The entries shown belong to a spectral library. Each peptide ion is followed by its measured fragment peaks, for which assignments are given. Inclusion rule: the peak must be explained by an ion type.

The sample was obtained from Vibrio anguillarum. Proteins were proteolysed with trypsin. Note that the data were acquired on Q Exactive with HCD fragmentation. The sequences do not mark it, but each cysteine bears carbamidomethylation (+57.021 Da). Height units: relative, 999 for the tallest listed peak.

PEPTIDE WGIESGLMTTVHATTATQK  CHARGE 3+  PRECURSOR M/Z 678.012
143.118	150	internal GI-CO
147.113	144	y1
159.092	999	imm. W
171.113	93	internal GI
209.103	65	internal HA
215.139	86	internal IE-CO
230.114	65	internal TQ
243.134	59	internal IE
244.108	799	b2
256.093	25	internal ESG-H2O
257.161	86	y2-H2O
258.145	229	y2-NH3
274.104	74	internal ESG
275.172	66	y2
357.191	87	b3
359.193	70	y3-NH3
376.220	105	y3
387.188	56	internal GIES
429.227	128	y8²⁺
447.256	61	y4
486.236	46	b4
548.305	68	y5
555.261	25	b5-H2O
579.809	69	y11²⁺
645.329	91	y12²⁺
649.354	114	y6
701.872	41	y13²⁺
720.389	194	y7
721.876	25	y14-NH3²⁺
730.381	56	y14²⁺
764.891	25	y15-H2O²⁺
773.899	110	y15²⁺
829.411	66	y16-H2O²⁺
838.419	43	y16²⁺
839.433	63	y8-H2O
857.447	253	y8
923.472	53	y18²⁺
956.521	71	y9
1057.564	81	y10
1158.612	113	y11
1289.655	70	y12
Assignment confidence: secure

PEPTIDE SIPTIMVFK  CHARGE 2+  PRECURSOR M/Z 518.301
72.081	211	imm. V
74.061	15	imm. T
84.081	277	imm. K-NH3
86.097	731	imm. L/I
101.108	15	imm. K
104.053	18	imm. M
120.081	296	imm. F
129.103	215	y1-H2O
130.086	259	y1-NH3
147.113	190	y1
171.113	113	internal PT-CO
173.129	999	a2
181.097	89	internal PT-H2O
183.113	13	b2-H2O
187.144	22	internal TI-CO
199.108	98	internal PT
201.124	105	b2
215.140	57	internal TI
245.132	26	internal IM
276.171	15	y2-H2O
294.181	169	y2
312.192	53	internal IPT
393.251	43	y3
418.241	106	y7²⁺
443.233	48	internal PTIM
524.291	57	y4
637.375	48	y5
738.421	50	y6
835.473	14	y7
Assignment confidence: secure

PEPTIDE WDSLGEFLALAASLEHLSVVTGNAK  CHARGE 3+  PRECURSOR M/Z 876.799
185.129	273	internal LA
187.071	272	internal GE
201.124	291	y2-NH3
212.103	104	internal AAS-H2O
218.150	274	y2
230.114	184	internal AAS
233.165	172	internal FL-CO
256.166	181	internal ALA
258.145	113	internal SLG
261.160	236	internal FL
274.118	144	a2
277.118	174	internal EF
300.156	101	internal LGE
302.114	999	b2
315.167	99	y3-NH3
332.196	411	y3
334.140	396	internal GEF
371.135	573	b3-H2O
372.191	142	y4-NH3
389.146	851	b3
389.214	374	y4
447.224	147	internal LGEF
473.239	159	y5-NH3
490.263	797	y5
513.291	158	y10²⁺
589.332	402	y6
688.399	136	y7
713.390	123	y14²⁺
713.888	135	y14²⁺ M+1
748.907	213	y15²⁺
749.410	238	y15²⁺ M+1
775.430	542	y8
805.450	215	y16²⁺
840.968	241	y17²⁺
888.516	327	y9
897.508	215	y18²⁺
971.046	130	y19²⁺
1025.577	321	y10
1064.073	194	y21²⁺
1154.615	221	y11
1267.701	139	y12
1354.732	299	y13
1425.769	289	y14
1496.813	265	y15
1609.899	134	y16
Assignment confidence: secure

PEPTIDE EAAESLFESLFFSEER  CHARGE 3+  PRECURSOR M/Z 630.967
143.082	50	internal AA
158.093	187	y1-NH3
173.092	263	a2
173.129	354	internal SL-CO
175.119	689	y1
183.077	145	b2-H2O
199.072	279	internal ES-H2O
201.087	579	b2
201.123	206	internal SL
217.082	185	internal ES
233.165	139	internal LF-CO
249.123	150	internal FE-CO
254.114	237	b3-H2O
261.160	77	internal LF
267.149	228	internal FF-CO
270.109	285	internal AES-H2O
272.124	93	b3
277.119	363	internal FE
287.135	151	y2-NH3
288.119	113	internal AES
295.145	90	internal FF
304.162	685	y2
346.142	209	internal FES-H2O
348.192	75	internal SLF
364.149	49	internal FES
383.156	244	b4-H2O
401.167	41	b4
433.205	197	y3
470.190	191	b5-H2O
477.235	43	internal ESLF
503.212	40	y4-NH3
520.237	821	y4
583.273	174	b6-H2O
601.285	112	b6
649.294	75	y5-H2O
667.305	999	y5
730.339	111	b7-H2O
814.373	940	y6
927.459	90	y7
1014.489	104	y8
Assignment confidence: secure

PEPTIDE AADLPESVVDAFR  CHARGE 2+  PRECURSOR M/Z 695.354
102.055	42	imm. E
115.087	350	a2
120.081	179	imm. F
143.082	500	b2
158.093	37	y1-NH3
175.119	188	y1
183.149	19	internal LP-CO
187.071	53	internal AD
199.108	111	internal PE-CO
201.124	154	internal DL-CO
211.144	38	internal LP
219.113	118	internal AF
227.103	144	internal PE
229.119	15	internal DL
258.109	999	b3
286.139	15	internal VDA
300.156	20	internal ADL
314.134	22	internal PES
393.225	148	y3
508.251	18	y4
706.385	39	y6
793.419	51	y7
922.460	22	y8
1019.517	105	y9
Assignment confidence: secure